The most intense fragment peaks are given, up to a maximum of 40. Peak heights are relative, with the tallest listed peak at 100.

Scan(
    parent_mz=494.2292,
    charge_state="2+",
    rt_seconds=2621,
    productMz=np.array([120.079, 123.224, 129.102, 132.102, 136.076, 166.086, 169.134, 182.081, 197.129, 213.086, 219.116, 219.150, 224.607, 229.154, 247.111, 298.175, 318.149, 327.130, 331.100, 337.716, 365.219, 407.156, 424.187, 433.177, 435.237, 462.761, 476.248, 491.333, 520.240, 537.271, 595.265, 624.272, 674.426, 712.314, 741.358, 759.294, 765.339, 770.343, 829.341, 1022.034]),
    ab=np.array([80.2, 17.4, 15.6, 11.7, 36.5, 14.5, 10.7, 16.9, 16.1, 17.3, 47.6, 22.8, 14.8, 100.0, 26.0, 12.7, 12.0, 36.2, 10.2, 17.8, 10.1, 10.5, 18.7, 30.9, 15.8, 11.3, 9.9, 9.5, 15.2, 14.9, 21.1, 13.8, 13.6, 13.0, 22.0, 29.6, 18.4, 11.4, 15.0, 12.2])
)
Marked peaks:
  132.102 y1+
  219.116 a2+
  229.154 y2+
  247.111 b2+
  318.149 b3+
  327.130 internal-PDN
  424.187 internal-PDNP
  433.177 b4+
  537.271 y5-H2O+
  759.294 b7+
Assignment: M[+15.9949]VADPDNPL - confident
Molecular formula: C41H66N10O16S
Monoisotopic mass: 986.4379 Da
Precursor mass error: +6.0 ppm
Backbone bonds with an ion: 5 of 8
Protein: Dolichyl-diphosphooligosaccharide--protein glycosyltransferase 48 kDa subunit (DDOST, P39656)
Species: Homo sapiens
Measured neutral mass: 986.444 Da

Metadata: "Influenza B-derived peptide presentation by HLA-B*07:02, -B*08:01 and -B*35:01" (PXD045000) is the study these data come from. The sample was sourced from Homo sapiens. The sample: strain: C1R.B*35:01; material: B-lymphoblastoid cells; genotype: transfected with HLA-B*35:01; treatment: uninfected; extract: HLA class I peptides immunopurified with W6/32 antibody; fraction: pool 4. Digestion: none; peptides measured without protease treatment. For these measurements the instrument was Q Exactive.